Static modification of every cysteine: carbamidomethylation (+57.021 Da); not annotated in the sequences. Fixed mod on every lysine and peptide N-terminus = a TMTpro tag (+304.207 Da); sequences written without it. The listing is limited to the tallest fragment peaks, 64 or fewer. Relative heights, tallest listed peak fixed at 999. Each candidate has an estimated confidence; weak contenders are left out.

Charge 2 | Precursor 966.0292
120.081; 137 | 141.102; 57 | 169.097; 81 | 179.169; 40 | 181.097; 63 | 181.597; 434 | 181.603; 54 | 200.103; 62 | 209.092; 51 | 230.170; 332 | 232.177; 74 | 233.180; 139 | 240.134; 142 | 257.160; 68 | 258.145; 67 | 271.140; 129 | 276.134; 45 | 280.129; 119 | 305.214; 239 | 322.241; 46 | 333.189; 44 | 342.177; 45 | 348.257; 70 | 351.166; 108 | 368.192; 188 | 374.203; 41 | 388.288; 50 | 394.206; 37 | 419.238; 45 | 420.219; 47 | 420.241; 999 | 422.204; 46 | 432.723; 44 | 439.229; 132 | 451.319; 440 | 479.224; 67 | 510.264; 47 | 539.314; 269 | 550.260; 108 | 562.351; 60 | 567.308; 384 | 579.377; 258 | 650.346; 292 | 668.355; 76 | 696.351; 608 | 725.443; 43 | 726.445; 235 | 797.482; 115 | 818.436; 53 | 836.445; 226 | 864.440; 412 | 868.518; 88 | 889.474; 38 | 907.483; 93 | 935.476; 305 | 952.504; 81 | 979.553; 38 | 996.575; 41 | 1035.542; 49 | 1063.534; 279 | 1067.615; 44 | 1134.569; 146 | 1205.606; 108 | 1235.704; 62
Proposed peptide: DFT[Formyl]PAAQAAFQK
Confidence in the match: 90%
Elemental formula: C76[13C]14H137N17[15N]4O25 | Precursor mass error: -0.4 ppm | Bond coverage: 10 of 11 | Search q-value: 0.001 | Measured neutral mass: 1930.044 Da | Residues whose order the peaks leave open: P4-A5
What each peak is: {"451.32": "y(1)+", "579.38": "y(2)+", "726.45": "y(3)+", "797.48": "y(4)+", "868.52": "y(5)+", "996.58": "y(6)+", "1067.62": "y(7)+", "1235.70": "y(9)+", "420.24": "b(1)+", "567.31": "b(2)+", "696.35": "b(3)+", "864.44": "b(5)+", "935.48": "b(6)+", "1063.53": "b(7)+", "1134.57": "b(8)+", "1205.61": "b(9)+", "562.35": "y(2)-NH3+", "979.55": "y(6)-NH3+", "539.31": "a(2)+", "668.36": "a(3)+", "836.45": "a(5)+", "907.48": "a(6)+", "1035.54": "a(7)+", "141.10": "int(PA-CO)", "169.10": "int(PA)", "200.10": "int(AQ)", "240.13": "int(PAA)", "271.14": "int(AAQ)", "276.13": "int(FQ)", "342.18": "int(AAQA)", "368.19": "int(PAAQ)", "439.23": "int(PAAQA)", "510.26": "int(PAAQAA)", "120.08": "imm(F)", "305.21": "intact tag"}

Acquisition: Sample: Mus musculus. Sample details: material: liver; mixed channels: liver from 8 mouse strains (129S1/SvImJ, A/J, C57BL/6J, CAST/EiJ, NOD/ShiLtJ, NZO/HlLtJ, PWK/PhJ, WSB/EiJ). The peptides result from digestion with trypsin. Instrument = Orbitrap Eclipse; fragmentation = HCD.